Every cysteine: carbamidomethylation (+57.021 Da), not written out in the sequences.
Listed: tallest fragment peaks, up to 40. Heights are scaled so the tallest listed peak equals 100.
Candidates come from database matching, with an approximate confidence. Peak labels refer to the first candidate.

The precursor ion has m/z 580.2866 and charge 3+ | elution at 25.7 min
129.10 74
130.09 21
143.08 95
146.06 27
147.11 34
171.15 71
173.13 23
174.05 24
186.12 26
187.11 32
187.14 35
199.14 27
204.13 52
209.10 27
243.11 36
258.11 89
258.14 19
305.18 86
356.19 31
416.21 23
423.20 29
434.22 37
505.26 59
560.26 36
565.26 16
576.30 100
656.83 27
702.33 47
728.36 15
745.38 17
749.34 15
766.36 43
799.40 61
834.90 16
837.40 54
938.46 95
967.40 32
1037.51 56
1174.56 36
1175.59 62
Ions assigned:
| m/z | ion |
|---|---|
| 147.11 | y1 +K |
| 204.13 | y2 +G |
| 305.18 | y3 +T |
| 434.22 | y4 +E |
| 505.26 | y5 +A |
| 576.30 | y6 +A |
| 766.36 | y7 +W[+3.9949] |
| 837.40 | y8 +A |
| 938.46 | y9 +T |
| 1037.51 | y10 +V |
| 1174.56 | y11 +H |
| 143.08 | b2 +AA |
| 258.11 | b3 +D |
| 565.26 | b6 +VAH |
| 702.33 | b7 +H |
| 129.10 | y1-H2O |
| 130.09 | y1-NH3 |
| 186.12 | y2-H2O |
| 187.11 | y2-NH3 |
| 416.21 | y4-H2O |
| 209.10 | y4-NH3²⁺ |
| 749.34 | y7-NH3 |
| 423.20 | internal-DVAH |
Proposed peptide: AADVAHHVTAW[+3.9949]AAETGK
Match confidence: 0.90
Modifications: oxidation to kynurenine on W11
Mass error: -3.1 ppm
Matched intensity: 67%
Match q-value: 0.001
Organism: Sordaria macrospora
Observed mass: 1737.838 Da
Residues the ladder does not order: V4-H6

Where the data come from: Sample source (organism): Sordaria macrospora. Conditions of this sample: strain: R19027 (wild type); genotype: wild type; genome: PRJNA391581; material: mycelium; time: 7 days; medium: BMM liquid medium; method: trypsin digestion, pH 8. Protease used: trypsin.